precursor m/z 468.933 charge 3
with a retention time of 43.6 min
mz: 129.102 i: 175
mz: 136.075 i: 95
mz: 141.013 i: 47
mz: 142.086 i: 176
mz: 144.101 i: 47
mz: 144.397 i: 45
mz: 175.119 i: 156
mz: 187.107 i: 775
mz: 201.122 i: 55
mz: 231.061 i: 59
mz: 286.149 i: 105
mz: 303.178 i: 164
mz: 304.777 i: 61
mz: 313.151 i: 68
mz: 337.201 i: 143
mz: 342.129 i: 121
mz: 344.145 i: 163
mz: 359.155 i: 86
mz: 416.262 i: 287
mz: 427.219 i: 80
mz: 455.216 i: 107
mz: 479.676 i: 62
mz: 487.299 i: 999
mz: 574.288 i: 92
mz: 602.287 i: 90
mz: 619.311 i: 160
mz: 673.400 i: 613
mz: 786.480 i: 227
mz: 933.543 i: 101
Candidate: KDDLFIK[+58.0055]AIQR, moderate, 75%
Identified fragments:
mz: 129.102 i: 175 assignment: none
mz: 136.075 i: 95 assignment: none
mz: 141.013 i: 47 assignment: none
mz: 142.086 i: 176 assignment: none
mz: 144.101 i: 47 assignment: none
mz: 144.397 i: 45 assignment: none
mz: 175.119 i: 156 assignment: y1
mz: 187.107 i: 775 assignment: none
mz: 201.122 i: 55 assignment: none
mz: 231.061 i: 59 assignment: internal-DD
mz: 286.149 i: 105 assignment: y2-17
mz: 303.178 i: 164 assignment: y2
mz: 304.777 i: 61 assignment: none
mz: 313.151 i: 68 assignment: none
mz: 337.201 i: 143 assignment: y5^2+
mz: 342.129 i: 121 assignment: b3-17
mz: 344.145 i: 163 assignment: internal-DDL
mz: 359.155 i: 86 assignment: b3
mz: 416.262 i: 287 assignment: y3
mz: 427.219 i: 80 assignment: none
mz: 455.216 i: 107 assignment: b4-17
mz: 479.676 i: 62 assignment: none
mz: 487.299 i: 999 assignment: y4
mz: 574.288 i: 92 assignment: none
mz: 602.287 i: 90 assignment: b5-17
mz: 619.311 i: 160 assignment: b5
mz: 673.400 i: 613 assignment: y5
mz: 786.480 i: 227 assignment: y6
mz: 933.543 i: 101 assignment: y7

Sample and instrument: Sample origin: Saccharomyces cerevisiae. Sample conditions: strain: BY4741; material: cell lysate; genotype: Asc1-3xFLAG tagged; treatment: heat shock 42°C; time: 1 h; medium: YPD; extract: anti-FLAG immunoprecipitation. Peptides were generated by digestion with trypsin. Run on Orbitrap Fusion.